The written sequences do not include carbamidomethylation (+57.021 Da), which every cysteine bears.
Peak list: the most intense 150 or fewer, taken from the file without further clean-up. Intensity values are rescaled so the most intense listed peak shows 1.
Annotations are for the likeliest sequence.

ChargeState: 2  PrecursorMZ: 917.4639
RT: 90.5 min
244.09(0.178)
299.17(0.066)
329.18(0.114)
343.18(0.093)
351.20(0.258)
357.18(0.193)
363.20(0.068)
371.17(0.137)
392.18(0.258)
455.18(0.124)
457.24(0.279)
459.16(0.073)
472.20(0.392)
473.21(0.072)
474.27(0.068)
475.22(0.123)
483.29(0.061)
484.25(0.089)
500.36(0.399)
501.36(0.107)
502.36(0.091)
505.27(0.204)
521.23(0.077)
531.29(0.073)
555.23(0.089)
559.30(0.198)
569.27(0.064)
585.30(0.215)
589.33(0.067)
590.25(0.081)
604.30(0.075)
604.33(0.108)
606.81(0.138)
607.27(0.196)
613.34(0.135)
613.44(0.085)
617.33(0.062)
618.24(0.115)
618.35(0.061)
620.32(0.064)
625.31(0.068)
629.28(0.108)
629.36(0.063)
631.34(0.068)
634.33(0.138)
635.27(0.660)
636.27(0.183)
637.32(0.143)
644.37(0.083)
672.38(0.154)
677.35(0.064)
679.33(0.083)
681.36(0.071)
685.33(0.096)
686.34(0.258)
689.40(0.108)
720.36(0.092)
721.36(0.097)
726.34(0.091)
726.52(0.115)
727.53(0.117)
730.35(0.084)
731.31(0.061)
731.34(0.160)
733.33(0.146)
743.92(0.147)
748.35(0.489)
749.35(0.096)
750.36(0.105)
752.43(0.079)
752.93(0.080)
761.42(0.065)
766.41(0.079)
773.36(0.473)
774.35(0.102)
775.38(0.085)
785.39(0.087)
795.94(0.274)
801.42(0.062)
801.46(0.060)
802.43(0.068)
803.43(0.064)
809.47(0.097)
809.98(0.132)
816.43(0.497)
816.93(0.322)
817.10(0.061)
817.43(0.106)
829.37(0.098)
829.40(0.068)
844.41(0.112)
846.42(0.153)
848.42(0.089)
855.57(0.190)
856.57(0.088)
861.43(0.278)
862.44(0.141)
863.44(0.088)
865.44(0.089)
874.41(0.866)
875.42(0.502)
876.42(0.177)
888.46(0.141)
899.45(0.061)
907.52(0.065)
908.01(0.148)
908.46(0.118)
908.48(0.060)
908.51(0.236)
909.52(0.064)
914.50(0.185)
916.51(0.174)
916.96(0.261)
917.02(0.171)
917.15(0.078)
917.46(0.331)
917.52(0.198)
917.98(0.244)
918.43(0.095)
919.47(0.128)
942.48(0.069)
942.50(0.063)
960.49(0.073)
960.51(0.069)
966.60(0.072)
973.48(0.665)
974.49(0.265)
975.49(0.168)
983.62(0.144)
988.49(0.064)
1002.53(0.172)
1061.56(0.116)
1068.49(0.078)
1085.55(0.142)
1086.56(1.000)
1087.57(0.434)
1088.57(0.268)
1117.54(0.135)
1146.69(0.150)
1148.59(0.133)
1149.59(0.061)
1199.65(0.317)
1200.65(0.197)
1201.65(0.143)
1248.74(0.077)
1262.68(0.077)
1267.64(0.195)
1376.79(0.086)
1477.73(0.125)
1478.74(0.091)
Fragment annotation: y3 351.20, y5 613.34, y6 773.36, y7 874.41, y8 973.48, y9 1086.56, y10 1199.65, y12 1477.73, b2 244.09, b3 357.18, b4 472.20, b5 635.27, b6 748.35, b7 861.43, b8 960.51, b9 1061.56, b4-NH3 455.18, b5-NH3 618.24, b6-H2O 730.35, b6-NH3 731.31, b7-NH3 844.41, b8-H2O 942.50, a3 329.18, a5 607.27, a6 720.36, parent-H2O 2+ 908.46, parent 2+ 917.46, internal IDY 392.18, internal IDYI 505.27, b4 13C 473.21, b5 13C 636.27, b6 13C 749.35, b7 13C 862.44, b7 13C2 863.44, y7 13C 875.42, y7 13C2 876.42, y8 13C 974.49, y8 13C2 975.49, y9 13C 1087.57, y9 13C2 1088.57, y10 13C 1200.65, y10 13C2 1201.65, y12 13C 1478.74
Shortlist:
1. DQIDYILVTCYVGFK	0.99
Mods: only the fixed ones | Theoretical neutral mass: 1832.9019 Da | Share of listed intensity explained: 46% | Cleavages seen: 10 of 14 | Neutral mass: 1832.913 Da | Residues whose order the peaks leave open: D1-Q2, Y11-V12, G13-K15

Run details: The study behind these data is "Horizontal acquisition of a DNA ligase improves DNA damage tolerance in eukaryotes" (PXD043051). This one is from Adineta vaga. Recorded for this sample: material: whole animal soluble protein extract. The digest was prepared with trypsin. The measurements were made on timsTOF Pro.